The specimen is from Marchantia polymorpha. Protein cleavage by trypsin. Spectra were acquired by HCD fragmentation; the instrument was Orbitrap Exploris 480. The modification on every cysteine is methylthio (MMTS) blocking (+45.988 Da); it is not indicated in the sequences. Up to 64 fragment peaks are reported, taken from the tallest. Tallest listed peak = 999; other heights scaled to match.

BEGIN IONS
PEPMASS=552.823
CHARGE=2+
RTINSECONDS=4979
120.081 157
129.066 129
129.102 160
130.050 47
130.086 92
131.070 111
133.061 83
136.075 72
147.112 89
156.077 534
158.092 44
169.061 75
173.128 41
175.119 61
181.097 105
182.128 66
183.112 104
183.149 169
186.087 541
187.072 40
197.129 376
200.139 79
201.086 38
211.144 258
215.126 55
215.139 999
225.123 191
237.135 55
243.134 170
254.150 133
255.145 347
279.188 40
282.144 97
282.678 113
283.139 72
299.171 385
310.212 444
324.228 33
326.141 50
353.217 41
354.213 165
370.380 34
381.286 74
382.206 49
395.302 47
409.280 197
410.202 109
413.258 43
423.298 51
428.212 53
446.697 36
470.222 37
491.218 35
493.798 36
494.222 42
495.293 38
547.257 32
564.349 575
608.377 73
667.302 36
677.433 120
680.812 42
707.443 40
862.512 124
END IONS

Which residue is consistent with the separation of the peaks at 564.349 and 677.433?
The step is 113.084; leucine or isoleucine (L/I) has residue mass 113.084 and matches it.

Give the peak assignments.
156.077 (y1 +H), 255.145 (y2 +V), 354.213 (y3 +V), 564.349 (y5 +PI), 282.678 (y5^2), 677.433 (y6 +L), 862.512 (y8 +GQ), 243.134 (b2 +EI), 428.212 (b4 +GQ), 237.135 (y2-H2O), 225.123 (b2-H2O), 282.144 (b3-H2O), 410.202 (b4-H2O), 215.139 (a2), 158.092 (internal GQ-CO), 183.149 (internal LP-CO), 186.087 (internal GQ), 211.144 (internal LP), 299.171 (internal IGQ), 310.212 (internal PIV), 324.228 (internal LPI), 409.280 (internal PIVV), 423.298 (internal LPIV)

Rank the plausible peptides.
#1 EIGQLPIVVH	99%

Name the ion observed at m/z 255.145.
m/z 255.145 is y2: the last 2 residues (VH), charge 1+.

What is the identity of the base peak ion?
At m/z 215.139: a2, corresponding to the first 2 residues (EI), charge 1+, minus CO.